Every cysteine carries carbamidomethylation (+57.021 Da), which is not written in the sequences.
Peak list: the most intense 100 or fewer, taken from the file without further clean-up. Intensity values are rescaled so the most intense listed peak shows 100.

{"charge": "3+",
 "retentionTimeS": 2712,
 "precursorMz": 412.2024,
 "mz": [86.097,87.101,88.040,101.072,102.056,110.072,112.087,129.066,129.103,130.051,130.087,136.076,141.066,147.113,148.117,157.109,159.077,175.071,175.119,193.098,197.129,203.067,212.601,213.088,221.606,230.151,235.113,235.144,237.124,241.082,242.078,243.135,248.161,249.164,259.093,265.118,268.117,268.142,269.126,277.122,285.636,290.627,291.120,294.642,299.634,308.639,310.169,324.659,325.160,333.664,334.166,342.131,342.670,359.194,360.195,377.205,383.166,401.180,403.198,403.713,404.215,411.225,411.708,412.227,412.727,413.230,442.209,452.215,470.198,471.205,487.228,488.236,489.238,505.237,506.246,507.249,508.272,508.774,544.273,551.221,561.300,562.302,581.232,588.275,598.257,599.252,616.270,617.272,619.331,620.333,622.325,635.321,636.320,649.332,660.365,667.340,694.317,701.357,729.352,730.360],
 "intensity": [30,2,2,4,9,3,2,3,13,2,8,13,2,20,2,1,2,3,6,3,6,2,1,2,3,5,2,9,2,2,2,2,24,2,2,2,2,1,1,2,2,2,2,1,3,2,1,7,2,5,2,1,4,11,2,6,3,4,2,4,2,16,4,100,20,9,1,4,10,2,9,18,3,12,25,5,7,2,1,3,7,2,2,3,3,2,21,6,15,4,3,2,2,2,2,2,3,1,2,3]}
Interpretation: ERDSQLEETK, probability 0.99
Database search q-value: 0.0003 | Source protein: Polyadenylate-binding protein, cytoplasmic and nuclear (PAB1, P04147) | Species: Saccharomyces cerevisiae | Measured neutral mass: 1233.585 Da | Stretches of unproven order: E1-D3, S4-Q5
Fragment annotation:
m/z 86.097: immonium L/I
m/z 87.101: immonium L/I 13C
m/z 88.040: immonium D
m/z 101.072: immonium Q
m/z 102.056: a1
m/z 112.087: immonium R-NH3
m/z 129.103: y1-H2O
m/z 130.087: y1-NH3
m/z 147.113: y1
m/z 148.117: y1 13C
m/z 175.071: internal-DS-CO
m/z 203.067: internal-DS
m/z 230.151: y2-H2O
m/z 241.082: internal-EE-H2O
m/z 243.135: internal-LE
m/z 248.161: y2
m/z 249.164: y2 13C
m/z 259.093: internal-EE
m/z 268.142: b2-H2O
m/z 269.126: b2-NH3
m/z 299.634: b5-H2O++
m/z 308.639: b5++
m/z 310.169: y5++
m/z 359.194: y3-H2O
m/z 360.195: y3-H2O 13C
m/z 377.205: y3
m/z 383.166: b3-H2O
m/z 401.180: b3
m/z 470.198: b4-H2O
m/z 471.205: b4-H2O 13C
m/z 487.228: internal-RDSQ
m/z 488.236: y4-H2O
m/z 489.238: y4-H2O 13C
m/z 506.246: y4
m/z 507.249: y4 13C
m/z 544.273: y9-H2O++
m/z 588.275: a5
m/z 598.257: b5-H2O
m/z 616.270: b5
m/z 617.272: b5 13C
m/z 619.331: y5
m/z 620.333: y5 13C
m/z 701.357: a6
m/z 729.352: b6
m/z 730.360: y6-NH3

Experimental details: Source organism: Saccharomyces cerevisiae. FLAG-tagged Xrn1 interactome affinity purified from yeast, separated by SDS-PAGE, in-gel trypsin digestion, LC-MS/MS on Q Exactive. Enzymatic digestion was performed using trypsin. Acquisition: HCD on Q Exactive.